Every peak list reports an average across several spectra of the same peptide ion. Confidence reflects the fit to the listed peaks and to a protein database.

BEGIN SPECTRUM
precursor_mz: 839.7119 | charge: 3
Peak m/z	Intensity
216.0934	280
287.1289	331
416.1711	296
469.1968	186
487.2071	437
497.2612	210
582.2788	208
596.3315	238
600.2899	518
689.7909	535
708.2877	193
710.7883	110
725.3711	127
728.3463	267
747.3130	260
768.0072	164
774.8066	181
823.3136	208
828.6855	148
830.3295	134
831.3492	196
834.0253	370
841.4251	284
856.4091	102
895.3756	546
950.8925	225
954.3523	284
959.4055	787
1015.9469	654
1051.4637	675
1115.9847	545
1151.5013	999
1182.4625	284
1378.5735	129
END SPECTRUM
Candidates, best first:
* SQAEALQLQEWASEHC[Carbamidomethyl]SSHYR | good
Formula: C106H157N33O37S
Bond coverage: 8 of 20
Order taken from the database: S1-Q2, E10-R21
Annotation: 216.0934: b2 | 287.1289: b3 | 416.1711: b4 | 469.1968: b5-18 | 487.2071: b5 | 582.2788: b6-18 | 600.2899: b6 | 728.3463: b7 | 768.0072: y19^3 | 774.8066: y12^2 | 834.0253: parent-17^3 | 841.4251: b8 | 895.3756: y14^2 | 950.8925: y15-17^2 | 959.4055: y15^2 | 1015.9469: y16^2 | 1051.4637: y17^2 | 1115.9847: y18^2 | 1151.5013: y19^2

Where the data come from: The material is from Zea mays. Fragmentation was carried out by CID.